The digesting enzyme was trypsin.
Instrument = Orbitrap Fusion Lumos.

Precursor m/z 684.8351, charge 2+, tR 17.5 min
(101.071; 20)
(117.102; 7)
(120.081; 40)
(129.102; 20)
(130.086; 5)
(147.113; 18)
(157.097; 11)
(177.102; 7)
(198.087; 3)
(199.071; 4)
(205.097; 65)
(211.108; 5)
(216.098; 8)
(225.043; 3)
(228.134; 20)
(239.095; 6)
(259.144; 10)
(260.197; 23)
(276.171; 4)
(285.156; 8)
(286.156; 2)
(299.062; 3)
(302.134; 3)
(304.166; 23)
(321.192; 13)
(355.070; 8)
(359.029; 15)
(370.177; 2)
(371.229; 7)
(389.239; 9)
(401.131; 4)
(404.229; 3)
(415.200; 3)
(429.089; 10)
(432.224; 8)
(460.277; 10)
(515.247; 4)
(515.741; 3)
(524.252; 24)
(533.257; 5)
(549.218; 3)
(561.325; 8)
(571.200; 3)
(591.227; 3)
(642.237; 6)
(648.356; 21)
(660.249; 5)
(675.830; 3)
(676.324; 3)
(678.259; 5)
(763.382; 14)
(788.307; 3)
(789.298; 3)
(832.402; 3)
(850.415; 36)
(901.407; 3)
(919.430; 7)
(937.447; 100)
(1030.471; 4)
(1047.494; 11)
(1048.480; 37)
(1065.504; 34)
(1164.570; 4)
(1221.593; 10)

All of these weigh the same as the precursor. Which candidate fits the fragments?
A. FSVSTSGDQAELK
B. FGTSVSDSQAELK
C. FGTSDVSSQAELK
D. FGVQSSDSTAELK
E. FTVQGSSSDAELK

Which one? D, FGVQSSDSTAELK. In terms of matched b and y ions, the counts are 5 for A, 7 for B, 7 for C, 16 for D and 5 for E.

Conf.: confident
Labelled peaks: [(101.07, "imm(Q)"), (120.08, "imm(F)"), (129.10, "y1-H2O"), (130.09, "y1-NH3"), (147.11, "y1"), (157.10, "GV internal"), (177.10, "a2"), (198.09, "QS-H2O internal"), (205.10, "b2"), (216.10, "QS internal"), (228.13, "VQ internal"), (260.20, "y2"), (276.17, "a3"), (285.16, "GVQ internal"), (286.16, "b3-H2O"), (302.13, "TAE internal"), (304.17, "b3"), (371.23, "y3-H2O"), (389.24, "y3"), (404.23, "a4"), (415.20, "b4-NH3"), (432.22, "b4"), (460.28, "y4"), (524.25, "y10-H2O 2+"), (533.26, "y10 2+"), (561.33, "y5"), (648.36, "y6"), (675.83, "p-H2O 2+"), (676.32, "p-NH3 2+"), (763.38, "y7"), (832.40, "y8-H2O"), (850.42, "y8"), (919.43, "y9-H2O"), (937.45, "y9"), (1047.49, "y10-H2O"), (1048.48, "y10-NH3"), (1065.50, "y10"), (1164.57, "y11"), (1221.59, "y12")]